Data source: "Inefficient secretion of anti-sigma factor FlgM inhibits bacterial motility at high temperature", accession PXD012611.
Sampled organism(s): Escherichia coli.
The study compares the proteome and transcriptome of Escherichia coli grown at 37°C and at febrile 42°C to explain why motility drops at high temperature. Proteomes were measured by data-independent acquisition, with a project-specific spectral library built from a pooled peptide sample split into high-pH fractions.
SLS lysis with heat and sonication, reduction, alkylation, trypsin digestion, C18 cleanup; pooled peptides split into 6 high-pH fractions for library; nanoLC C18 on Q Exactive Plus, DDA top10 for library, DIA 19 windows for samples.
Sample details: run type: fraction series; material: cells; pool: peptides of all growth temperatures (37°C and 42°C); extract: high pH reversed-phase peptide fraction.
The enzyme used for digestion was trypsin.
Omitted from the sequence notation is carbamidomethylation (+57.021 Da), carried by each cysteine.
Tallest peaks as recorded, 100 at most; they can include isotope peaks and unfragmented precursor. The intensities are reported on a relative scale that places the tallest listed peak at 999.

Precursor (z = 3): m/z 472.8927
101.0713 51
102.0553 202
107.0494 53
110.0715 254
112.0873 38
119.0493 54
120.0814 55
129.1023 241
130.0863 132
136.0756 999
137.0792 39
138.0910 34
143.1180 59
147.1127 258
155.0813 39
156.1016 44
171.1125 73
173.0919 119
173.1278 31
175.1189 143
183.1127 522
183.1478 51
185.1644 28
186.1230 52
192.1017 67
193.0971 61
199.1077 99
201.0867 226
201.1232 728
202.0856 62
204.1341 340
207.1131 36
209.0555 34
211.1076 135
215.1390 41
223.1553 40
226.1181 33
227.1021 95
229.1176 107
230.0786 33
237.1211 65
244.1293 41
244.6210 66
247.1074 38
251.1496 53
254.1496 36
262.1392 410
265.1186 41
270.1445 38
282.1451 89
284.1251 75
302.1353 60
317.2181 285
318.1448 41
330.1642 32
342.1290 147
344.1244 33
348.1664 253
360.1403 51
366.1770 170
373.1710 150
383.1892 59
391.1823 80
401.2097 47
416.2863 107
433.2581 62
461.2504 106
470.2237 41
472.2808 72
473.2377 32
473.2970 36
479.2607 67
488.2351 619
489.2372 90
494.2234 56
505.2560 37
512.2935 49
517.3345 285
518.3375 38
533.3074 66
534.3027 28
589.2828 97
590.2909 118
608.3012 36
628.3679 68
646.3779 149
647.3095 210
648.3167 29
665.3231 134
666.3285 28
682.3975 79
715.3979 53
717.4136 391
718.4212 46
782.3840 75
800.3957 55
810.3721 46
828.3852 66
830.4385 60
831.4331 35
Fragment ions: 147.1127 y1 | 262.1392 y2 | 391.1823 y3 | 488.2351 y4 | 244.6210 y4(2+) | 589.2828 y5 | 229.1176 b2 | 366.1770 b3 | 479.2607 b4 | 608.3012 b5 | 665.3231 b6 | 828.3852 b7 | 129.1023 y1-H2O | 130.0863 y1-NH3 | 244.1293 y2-H2O | 373.1710 y3-H2O | 470.2237 y4-H2O | 211.1076 b2-H2O | 348.1664 b3-H2O | 461.2504 b4-H2O | 590.2909 b5-H2O | 647.3095 b6-H2O | 810.3721 b7-H2O | 102.0553 a1 | 201.1232 a2 | 800.3957 a7 | 171.1125 int(TP-CO) | 199.1077 int(TP) | 223.1553 int(HI-CO) | 227.1021 int(PE) | 237.1211 int(YT-CO) | 247.1074 int(YT-H2O) | 251.1496 int(HI) | 265.1186 int(YT) | 342.1290 int(PED) | 110.0715 H immonium | 136.0756 Y immonium | 137.0792 Y immonium M+1 | 489.2372 y4 M+1 | 648.3167 b6-H2O M+1 | 666.3285 b6 M+1
Proposed peptide: EVHIEGYTPEDK (prob. 0.99)
Modified residues: none; Elemental formula: C62H93N15O23; Calculated monoisotopic mass: 1415.6569 Da; Precursor mass error: -0.4 ppm; Explained intensity: 57%; Species: Escherichia coli; Order not shown by the fragments: E1-V2